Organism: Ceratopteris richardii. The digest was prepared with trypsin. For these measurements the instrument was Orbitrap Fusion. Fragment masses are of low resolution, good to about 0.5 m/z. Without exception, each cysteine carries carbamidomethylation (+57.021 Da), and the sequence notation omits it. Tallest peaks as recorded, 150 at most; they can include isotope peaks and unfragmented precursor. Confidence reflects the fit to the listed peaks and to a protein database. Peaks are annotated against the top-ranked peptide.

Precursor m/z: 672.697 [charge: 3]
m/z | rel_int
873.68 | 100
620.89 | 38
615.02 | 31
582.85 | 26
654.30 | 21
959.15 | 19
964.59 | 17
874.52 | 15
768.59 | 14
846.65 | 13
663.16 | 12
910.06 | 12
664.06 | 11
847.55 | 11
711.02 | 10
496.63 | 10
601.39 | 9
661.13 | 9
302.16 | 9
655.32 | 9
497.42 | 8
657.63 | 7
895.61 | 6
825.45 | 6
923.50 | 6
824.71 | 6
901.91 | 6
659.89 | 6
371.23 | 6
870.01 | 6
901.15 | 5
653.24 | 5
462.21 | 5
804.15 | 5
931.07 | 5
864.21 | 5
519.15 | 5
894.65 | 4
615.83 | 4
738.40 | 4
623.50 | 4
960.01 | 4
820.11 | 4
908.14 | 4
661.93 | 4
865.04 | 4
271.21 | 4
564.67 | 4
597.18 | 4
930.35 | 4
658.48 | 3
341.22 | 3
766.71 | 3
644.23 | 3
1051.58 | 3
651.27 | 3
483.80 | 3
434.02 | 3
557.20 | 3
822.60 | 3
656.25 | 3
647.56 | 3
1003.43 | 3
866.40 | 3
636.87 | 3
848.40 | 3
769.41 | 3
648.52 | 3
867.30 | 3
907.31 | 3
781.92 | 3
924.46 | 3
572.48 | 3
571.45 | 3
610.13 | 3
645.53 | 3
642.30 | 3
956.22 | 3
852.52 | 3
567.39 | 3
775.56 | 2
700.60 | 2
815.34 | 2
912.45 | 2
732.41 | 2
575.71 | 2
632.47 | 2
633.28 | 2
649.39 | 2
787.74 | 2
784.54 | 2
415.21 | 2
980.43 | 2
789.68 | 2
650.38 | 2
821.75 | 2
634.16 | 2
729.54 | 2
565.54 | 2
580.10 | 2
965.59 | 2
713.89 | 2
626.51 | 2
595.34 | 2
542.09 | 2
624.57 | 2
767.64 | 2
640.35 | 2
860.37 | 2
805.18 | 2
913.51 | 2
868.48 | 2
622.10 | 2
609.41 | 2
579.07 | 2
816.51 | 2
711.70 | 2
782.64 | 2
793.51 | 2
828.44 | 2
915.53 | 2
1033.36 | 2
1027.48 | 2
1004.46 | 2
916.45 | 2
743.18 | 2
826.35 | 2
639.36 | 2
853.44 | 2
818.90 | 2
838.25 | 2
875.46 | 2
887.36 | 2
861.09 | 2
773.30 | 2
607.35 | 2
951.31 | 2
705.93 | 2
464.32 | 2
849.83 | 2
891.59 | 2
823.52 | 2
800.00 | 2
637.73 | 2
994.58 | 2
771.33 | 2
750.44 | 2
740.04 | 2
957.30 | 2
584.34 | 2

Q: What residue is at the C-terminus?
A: The residue is lysine (K).

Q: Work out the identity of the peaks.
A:
- y8, 866.40
- y9, 923.50
- y14++, 711.02
- y15++, 768.59
- y17++, 873.68
- y17+++, 582.85
- y18+++, 620.89
- y19++, 959.15
- b3, 271.21
- b10, 980.43
- y9 M+1, 924.46

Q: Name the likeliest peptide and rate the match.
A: VGNPLDDGVLIGPLHTPSSK
How sure: 99%